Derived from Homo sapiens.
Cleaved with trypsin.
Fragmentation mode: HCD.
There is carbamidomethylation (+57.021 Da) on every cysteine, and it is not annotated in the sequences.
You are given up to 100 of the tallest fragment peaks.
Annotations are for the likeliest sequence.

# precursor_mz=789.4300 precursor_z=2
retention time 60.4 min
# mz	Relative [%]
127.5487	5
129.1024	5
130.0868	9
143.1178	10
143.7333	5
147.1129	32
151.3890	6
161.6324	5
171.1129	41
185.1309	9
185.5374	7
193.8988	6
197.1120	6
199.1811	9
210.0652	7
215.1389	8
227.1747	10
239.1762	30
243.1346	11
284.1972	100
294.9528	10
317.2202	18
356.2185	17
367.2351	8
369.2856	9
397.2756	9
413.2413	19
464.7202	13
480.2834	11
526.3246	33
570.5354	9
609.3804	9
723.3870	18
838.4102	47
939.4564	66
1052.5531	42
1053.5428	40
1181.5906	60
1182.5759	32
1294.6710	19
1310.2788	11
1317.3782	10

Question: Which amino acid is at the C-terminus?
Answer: Lysine (K)

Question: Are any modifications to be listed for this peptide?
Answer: Modifications to report: none.

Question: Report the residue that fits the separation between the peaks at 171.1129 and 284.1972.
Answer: The match is leucine or isoleucine (L/I): gap 113.0843, residue mass 113.0841.

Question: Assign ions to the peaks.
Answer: 147.1129 [y1] | 317.2202 [y3] | 480.2834 [y4] | 723.3870 [y6] | 838.4102 [y7] | 939.4564 [y8] | 1052.5531 [y9] | 1181.5906 [y10] | 1294.6710 [y11] | 171.1129 [b2] | 284.1972 [b3] | 526.3246 [b5] | 129.1024 [y1-H2O] | 130.0868 [y1-NH3] | 143.1178 [a2] | 185.1309 [int(AI)] | 199.1811 [int(II-CO)] | 215.1389 [int(LT)] | 227.1747 [int(II)] | 243.1346 [int(IE)] | 356.2185 [int(IIE)]

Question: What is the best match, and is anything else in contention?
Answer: VAIIELTDGWYAVK
Est. probability: 99%

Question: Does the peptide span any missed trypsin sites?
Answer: It has none.

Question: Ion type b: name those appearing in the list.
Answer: b2, b3 and b5.